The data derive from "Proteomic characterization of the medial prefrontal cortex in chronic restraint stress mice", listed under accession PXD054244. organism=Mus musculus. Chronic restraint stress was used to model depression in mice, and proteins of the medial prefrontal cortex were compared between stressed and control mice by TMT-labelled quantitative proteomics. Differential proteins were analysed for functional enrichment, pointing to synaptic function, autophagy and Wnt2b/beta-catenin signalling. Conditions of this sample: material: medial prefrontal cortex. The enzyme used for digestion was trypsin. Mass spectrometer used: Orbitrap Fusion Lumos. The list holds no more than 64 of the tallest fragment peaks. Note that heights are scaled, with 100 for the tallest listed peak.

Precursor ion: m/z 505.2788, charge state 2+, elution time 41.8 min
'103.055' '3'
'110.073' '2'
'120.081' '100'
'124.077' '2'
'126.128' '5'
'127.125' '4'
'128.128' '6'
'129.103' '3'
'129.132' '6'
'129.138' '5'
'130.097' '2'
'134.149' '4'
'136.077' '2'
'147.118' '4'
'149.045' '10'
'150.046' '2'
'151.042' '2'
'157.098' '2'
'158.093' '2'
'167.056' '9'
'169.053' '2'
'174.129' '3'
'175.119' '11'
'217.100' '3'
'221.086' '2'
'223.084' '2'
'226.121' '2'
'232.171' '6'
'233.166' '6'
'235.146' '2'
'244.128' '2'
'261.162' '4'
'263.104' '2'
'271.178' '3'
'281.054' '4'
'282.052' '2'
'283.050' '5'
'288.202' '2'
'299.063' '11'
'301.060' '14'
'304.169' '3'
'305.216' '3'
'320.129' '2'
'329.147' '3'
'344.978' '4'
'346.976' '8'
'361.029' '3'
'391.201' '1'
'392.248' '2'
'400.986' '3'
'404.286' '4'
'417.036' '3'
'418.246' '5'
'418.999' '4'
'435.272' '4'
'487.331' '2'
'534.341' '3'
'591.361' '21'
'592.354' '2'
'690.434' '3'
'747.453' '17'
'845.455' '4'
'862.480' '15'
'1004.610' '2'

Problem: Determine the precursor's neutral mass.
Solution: 1008.543 Da, from (m/z − 1.00728) × 2.

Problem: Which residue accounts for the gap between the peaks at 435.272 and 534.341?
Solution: The two peaks differ by 99.069; this matches valine (V), residue mass 99.068.

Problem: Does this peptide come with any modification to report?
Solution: Yes, it carries deamidation on N2.

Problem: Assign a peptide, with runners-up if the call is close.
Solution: FN[+0.9840]GVGVFIR (99%)

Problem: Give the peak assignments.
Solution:
120.081: imm. F
591.361: y_5
747.453: y_7
862.480: y_8
175.119: y_1
233.166: internal FI-28
418.246: y_3-17
845.455: y_8-17
261.162: internal FI
435.272: y_3
690.434: y_6
271.178: y_2-17
304.169: internal GVF
534.341: y_4
329.147: internal N[+0.9840]GVG
129.103: internal GV-28
263.104: b_2
157.098: internal GV
320.129: b_3
288.202: y_2
158.093: y_1-17